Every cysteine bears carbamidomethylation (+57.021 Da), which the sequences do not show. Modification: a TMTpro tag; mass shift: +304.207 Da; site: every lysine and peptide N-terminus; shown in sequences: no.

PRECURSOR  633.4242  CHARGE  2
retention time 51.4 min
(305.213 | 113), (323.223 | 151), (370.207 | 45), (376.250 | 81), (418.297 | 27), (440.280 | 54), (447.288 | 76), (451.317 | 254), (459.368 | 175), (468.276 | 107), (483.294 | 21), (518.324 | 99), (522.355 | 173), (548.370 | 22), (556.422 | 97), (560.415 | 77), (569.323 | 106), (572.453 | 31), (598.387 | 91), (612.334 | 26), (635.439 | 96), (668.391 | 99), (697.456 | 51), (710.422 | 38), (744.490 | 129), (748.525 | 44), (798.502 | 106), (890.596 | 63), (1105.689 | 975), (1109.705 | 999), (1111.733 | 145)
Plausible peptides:
* AAALLAK	uncertain, 60%
* AAAILAK	uncertain, 40%
Annotation (best match): 451.32: y1 | 522.36: y2 | 744.49: b5 | 305.21: cleaved tag | 518.32: b3 | 635.44: y3 | 376.25: b1 | 447.29: b2 | 890.60: y6 | 748.53: y4

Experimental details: Derived from Homo sapiens. Sample conditions: run type: fraction series; extract: whole proteome (no phospho-enrichment); tmt channels: vehicle (DMSO) or ALK inhibitor (AL1), monoculture or coculture with fibroblasts, 4 replicates each; fraction: 01. Proteins were subjected to digestion with trypsin. Data acquired on Q Exactive.